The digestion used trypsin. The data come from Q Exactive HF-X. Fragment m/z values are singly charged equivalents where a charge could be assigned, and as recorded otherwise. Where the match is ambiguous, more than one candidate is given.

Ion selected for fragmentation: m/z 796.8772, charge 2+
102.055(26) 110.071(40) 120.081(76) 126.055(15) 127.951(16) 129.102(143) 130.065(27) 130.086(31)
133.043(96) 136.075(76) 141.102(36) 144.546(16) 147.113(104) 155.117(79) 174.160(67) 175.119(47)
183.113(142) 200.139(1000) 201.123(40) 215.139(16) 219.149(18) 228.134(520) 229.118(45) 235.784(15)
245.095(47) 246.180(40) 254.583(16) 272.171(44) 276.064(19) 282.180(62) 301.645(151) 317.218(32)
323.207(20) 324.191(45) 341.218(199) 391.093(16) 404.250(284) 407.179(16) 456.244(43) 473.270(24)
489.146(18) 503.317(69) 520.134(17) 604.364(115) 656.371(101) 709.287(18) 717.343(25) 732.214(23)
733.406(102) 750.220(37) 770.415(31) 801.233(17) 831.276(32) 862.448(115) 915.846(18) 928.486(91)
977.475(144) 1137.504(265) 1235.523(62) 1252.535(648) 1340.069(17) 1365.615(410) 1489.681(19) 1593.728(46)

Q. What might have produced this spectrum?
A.
* NLLDC[Carbamidomethyl]DEETVSAVK (99%)

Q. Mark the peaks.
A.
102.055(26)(immonium E) 110.071(40)(n/a) 120.081(76)(n/a) 126.055(15)(n/a) 127.951(16)(n/a) 129.102(143)(y1-H2O) 130.065(27)(n/a) 130.086(31)(y1-NH3)
133.043(96)(immonium C(cam)) 136.075(76)(n/a) 141.102(36)(n/a) 144.546(16)(n/a) 147.113(104)(y1) 155.117(79)(n/a) 174.160(67)(n/a) 175.119(47)(n/a)
183.113(142)(internal TV-H2O) 200.139(1000)(a2) 201.123(40)(internal TV) 215.139(16)(n/a) 219.149(18)(n/a) 228.134(520)(b2) 229.118(45)(internal LD) 235.784(15)(n/a)
245.095(47)(n/a) 246.180(40)(y2) 254.583(16)(n/a) 272.171(44)(n/a) 276.064(19)(internal DC[Carbamidomethyl]) 282.180(62)(n/a) 301.645(151)(n/a) 317.218(32)(y3)
323.207(20)(b3-H2O) 324.191(45)(b3-NH3) 341.218(199)(b3) 391.093(16)(internal DC[Carbamidomethyl]D) 404.250(284)(y4) 407.179(16)(n/a) 456.244(43)(b4) 473.270(24)(n/a)
489.146(18)(n/a) 503.317(69)(y5) 520.134(17)(internal DC[Carbamidomethyl]DE) 604.364(115)(y6) 656.371(101)(n/a) 709.287(18)(n/a) 717.343(25)(n/a) 732.214(23)(n/a)
733.406(102)(y7) 750.220(37)(n/a) 770.415(31)(n/a) 801.233(17)(n/a) 831.276(32)(n/a) 862.448(115)(y8) 915.846(18)(n/a) 928.486(91)(n/a)
977.475(144)(y9) 1137.504(265)(y10) 1235.523(62)(n/a) 1252.535(648)(y11) 1340.069(17)(n/a) 1365.615(410)(y12) 1489.681(19)(n/a) 1593.728(46)(n/a)